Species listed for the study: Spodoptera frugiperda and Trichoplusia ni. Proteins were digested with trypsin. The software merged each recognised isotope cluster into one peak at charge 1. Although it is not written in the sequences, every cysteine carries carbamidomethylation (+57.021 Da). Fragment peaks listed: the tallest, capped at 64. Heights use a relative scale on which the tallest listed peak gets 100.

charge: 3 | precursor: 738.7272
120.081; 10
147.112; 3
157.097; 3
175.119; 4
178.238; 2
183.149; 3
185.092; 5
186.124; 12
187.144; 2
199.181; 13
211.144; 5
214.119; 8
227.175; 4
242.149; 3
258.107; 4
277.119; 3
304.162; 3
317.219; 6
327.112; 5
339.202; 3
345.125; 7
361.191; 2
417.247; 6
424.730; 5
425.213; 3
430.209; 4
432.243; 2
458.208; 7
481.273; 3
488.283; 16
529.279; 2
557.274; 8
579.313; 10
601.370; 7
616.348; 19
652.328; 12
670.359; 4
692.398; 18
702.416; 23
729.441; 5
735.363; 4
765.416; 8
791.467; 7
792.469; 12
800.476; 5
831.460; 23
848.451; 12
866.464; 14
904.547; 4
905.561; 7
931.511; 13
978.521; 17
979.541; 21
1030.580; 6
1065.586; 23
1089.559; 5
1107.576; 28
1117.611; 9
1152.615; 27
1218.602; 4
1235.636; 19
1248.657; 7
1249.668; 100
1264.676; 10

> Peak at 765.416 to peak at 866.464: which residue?
The observed gap, 101.048, agrees with the residue mass of threonine (T), 101.048.

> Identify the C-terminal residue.
Arginine (R).

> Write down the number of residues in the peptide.
The peptide has 19 residues.

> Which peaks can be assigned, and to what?
y1 = 175.119, y2 = 304.162, y3 = 417.247, y4 = 488.283, y5 = 601.370, y6 = 702.416, y7 = 831.460, y8 = 978.521, y9 = 1107.576, y10 = 1235.636, b2 = 211.144, b6 = 652.328, b7 = 765.416, b8 = 866.464, b9 = 979.541, y9-H2O = 1089.559, y10-NH3 = 1218.602, b8-H2O = 848.451, a2 = 183.149, F immonium = 120.081

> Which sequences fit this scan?
1. IPPTENITLQEFETLALER (secure)

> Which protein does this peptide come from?
DNA primase large subunit (LOC113501495, A0A7E5WDG2, Trichoplusia ni), residues 31 to 49.

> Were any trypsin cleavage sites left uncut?
No missed sites.

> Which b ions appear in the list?
b2, b6, b7, b8 and b9.